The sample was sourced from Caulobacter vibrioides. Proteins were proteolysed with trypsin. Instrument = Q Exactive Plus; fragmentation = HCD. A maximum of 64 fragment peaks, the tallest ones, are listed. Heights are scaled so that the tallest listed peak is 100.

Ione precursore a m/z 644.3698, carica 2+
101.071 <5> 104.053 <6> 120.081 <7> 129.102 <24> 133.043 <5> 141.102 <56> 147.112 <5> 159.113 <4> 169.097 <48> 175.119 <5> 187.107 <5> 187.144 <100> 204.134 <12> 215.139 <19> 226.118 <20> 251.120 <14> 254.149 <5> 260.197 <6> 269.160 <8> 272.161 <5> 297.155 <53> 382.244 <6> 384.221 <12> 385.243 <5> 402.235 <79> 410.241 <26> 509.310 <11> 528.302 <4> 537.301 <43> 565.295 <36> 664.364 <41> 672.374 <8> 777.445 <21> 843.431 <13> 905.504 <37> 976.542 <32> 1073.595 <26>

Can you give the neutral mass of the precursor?
First m/z − 1.00728, then × 2: 1286.725 Da.

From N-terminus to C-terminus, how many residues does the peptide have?
It has 13 residues.

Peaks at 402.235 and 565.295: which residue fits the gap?
The match is tyrosine (Y): gap 163.060, residue mass 163.063.

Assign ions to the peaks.
187.144 = a2, 402.235 = y4, 141.102 = int. PA-CO, 297.155 = int. PAGA, 169.097 = int. PA, 537.301 = y11 2+, 664.364 = y6, 905.504 = y9, 565.295 = y5, 976.542 = y10, 410.241 = int. PAGAI, 1073.595 = y11, 129.102 = y1-H2O, 777.445 = y7, 226.118 = int. PAG, 215.139 = b2, 384.221 = y4-H2O, 204.134 = y2, 509.310 = int. PAGAIV, 147.112 = y1, 187.107 = y2-NH3, 528.302 = y11-H2O 2+

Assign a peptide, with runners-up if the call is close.
TLPAGAIVYPTGK
P(correct): 0.99

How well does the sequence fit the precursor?
A theoretical m/z of 644.3690 puts the error at +1.2 ppm.